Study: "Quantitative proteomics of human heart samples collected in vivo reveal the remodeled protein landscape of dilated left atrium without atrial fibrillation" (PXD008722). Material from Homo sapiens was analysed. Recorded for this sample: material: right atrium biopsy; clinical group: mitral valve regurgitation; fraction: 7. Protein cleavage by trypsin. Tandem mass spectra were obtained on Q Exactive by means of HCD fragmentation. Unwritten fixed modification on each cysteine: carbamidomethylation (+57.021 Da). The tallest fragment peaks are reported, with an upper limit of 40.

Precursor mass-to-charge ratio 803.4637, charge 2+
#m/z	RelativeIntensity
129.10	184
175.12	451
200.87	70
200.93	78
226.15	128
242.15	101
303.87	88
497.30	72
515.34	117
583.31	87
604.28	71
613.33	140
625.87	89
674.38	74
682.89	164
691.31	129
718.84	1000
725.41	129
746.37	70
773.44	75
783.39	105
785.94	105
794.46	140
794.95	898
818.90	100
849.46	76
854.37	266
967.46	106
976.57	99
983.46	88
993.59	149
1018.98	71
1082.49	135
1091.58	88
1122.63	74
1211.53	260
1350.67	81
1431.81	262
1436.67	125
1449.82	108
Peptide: LQNKEHVIEALRR
Reliability: 99%
PTMs: none
Chemical formula: C69H120N24O20
Precursor error: +1.1 ppm
Intensity explained: 45%
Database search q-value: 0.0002
Order not shown by the fragments: L1-Q2, H6-V7, I8-E9, A10-R12
Annotation: 175.12 = y1, 515.34 = y4, 993.59 = y8, 497.30 = y8++, 1122.63 = y9, 625.87 = y10++, 682.89 = y11++, 242.15 = b2, 613.33 = b5, 849.46 = b7, 1091.58 = b9, 1431.81 = b12, 976.57 = y8-NH3, 674.38 = y11-NH3++, 794.46 = prec-H2O++, 794.95 = prec-NH3++